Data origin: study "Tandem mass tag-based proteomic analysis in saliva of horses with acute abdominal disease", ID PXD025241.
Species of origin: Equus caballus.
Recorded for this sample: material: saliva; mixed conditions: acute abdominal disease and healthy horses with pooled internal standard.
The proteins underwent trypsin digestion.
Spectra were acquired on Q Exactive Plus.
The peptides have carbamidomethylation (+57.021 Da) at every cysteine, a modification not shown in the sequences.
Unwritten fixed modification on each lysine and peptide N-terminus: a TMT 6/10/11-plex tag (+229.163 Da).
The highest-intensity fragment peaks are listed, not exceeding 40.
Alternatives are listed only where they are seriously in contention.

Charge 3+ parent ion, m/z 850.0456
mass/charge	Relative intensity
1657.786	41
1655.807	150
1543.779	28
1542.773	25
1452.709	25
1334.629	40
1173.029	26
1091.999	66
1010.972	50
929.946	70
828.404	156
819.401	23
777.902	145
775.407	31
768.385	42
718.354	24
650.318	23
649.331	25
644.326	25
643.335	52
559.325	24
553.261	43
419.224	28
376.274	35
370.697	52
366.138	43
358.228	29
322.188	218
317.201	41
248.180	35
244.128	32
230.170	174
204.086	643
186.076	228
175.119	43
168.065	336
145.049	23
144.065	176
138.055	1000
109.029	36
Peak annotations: 175.119 y1+ +R, 322.188 y2+ +F, 358.228 b1+ +Q, 138.055 ox HexNAc fragment, 144.065 ox HexNAc fragment, 168.065 ox HexNAc-2H2O, 186.076 ox HexNAc-H2O, 204.086 ox HexNAc, 366.138 ox HexHexNAc, 828.404 Y1++, 929.946 Y2++, 1010.972 Y3++, 1091.999 Y4++, 1173.029 Y5++, 1452.709 Y0+, 1655.807 Y1+, 230.170 intact tag
Proposed sequence: QSN[Glycan:HexNAc3Hex3]ETLNDFR 0.90
Mods: an N-glycan of composition HexNAc3Hex3 on N3 | Theoretical neutral mass: 2547.1174 Da | Precursor mass error: -0.9 ppm | Bond coverage: 3 of 9 | Source protein: Secretoglobin family 2A member 2 (F6RVI6) | Residues: 109-118 | Protein's organism: Equus caballus | Order not fixed by the main ion series: S2-D8